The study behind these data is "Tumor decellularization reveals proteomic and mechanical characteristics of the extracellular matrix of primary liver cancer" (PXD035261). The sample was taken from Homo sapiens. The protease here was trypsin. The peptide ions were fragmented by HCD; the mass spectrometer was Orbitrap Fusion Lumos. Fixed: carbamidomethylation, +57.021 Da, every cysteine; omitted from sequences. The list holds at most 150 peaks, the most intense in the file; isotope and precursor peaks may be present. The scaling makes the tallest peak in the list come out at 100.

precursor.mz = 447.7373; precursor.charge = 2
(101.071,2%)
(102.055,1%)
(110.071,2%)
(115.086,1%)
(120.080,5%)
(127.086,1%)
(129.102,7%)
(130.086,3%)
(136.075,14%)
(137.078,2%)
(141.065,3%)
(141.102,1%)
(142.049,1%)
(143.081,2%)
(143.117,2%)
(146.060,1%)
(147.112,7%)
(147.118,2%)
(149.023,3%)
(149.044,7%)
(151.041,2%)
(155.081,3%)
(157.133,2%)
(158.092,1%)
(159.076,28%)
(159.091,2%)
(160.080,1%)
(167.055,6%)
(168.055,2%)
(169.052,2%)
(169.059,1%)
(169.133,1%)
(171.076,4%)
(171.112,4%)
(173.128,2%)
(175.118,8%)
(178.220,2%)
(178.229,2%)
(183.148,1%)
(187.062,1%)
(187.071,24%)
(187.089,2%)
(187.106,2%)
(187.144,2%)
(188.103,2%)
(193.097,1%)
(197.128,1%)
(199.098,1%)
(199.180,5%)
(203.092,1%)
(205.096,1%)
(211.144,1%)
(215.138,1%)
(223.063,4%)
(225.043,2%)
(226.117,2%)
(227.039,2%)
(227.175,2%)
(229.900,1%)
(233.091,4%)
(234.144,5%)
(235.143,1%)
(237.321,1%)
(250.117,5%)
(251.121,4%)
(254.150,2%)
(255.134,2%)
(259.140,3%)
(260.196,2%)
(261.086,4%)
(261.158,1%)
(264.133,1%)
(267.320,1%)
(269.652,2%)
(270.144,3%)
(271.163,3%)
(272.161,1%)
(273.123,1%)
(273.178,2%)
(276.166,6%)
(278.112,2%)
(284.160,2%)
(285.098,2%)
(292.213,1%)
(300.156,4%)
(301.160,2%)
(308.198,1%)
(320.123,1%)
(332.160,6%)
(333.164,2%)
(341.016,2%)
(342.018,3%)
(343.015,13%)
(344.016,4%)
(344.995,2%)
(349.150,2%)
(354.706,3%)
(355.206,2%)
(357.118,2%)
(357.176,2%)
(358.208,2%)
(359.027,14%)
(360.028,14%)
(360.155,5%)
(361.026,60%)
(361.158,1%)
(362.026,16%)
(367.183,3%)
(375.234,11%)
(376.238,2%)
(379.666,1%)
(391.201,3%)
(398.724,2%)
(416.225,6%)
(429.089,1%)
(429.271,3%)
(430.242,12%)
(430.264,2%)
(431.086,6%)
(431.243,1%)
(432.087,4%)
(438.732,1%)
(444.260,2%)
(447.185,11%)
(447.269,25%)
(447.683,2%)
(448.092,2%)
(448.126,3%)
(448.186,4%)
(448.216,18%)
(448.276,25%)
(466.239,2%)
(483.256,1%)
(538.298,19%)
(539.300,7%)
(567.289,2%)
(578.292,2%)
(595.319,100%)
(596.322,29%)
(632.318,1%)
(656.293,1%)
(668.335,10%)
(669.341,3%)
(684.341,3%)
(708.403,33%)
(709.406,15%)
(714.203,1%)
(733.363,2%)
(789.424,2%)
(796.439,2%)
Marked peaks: imm Y = 136.075, imm Y isotope = 137.078, internal LG-CO = 143.117, y_1-NH3+ = 158.092, a_2+ = 159.076, a_2+ isotope = 160.080, internal LG = 171.112, y_1+ = 175.118, b_2+ = 187.071, y_2-NH3+ = 259.140, y_4++ = 269.652, a_3+ = 272.161, y_2+ = 276.166, b_3+ = 300.156, b_3+ isotope = 301.160, y_6++ = 354.706, y_6++ isotope = 355.206, b_4+ = 357.176, y_3-NH3+ = 358.208, y_3+ = 375.234, y_3+ isotope = 376.238, prec-H2O++ = 438.732, y_4+ = 538.298, y_4+ isotope = 539.300, y_5-NH3+ = 578.292, y_5+ = 595.319, y_5+ isotope = 596.322, y_6+ = 708.403, y_6+ isotope = 709.406
Proposed sequence: DALGYVTR
Estimated probability: 0.99
Formula: C39H63N11O13
Bonds covered: 6 of 7
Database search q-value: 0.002
From protein: Collagen alpha-1(VI) chain (COL6A1, P12109)
Residues: 918-925
Protein's organism: Homo sapiens
Precursor neutral mass: 893.460 Da
Cleavage: one end was not made by the enzyme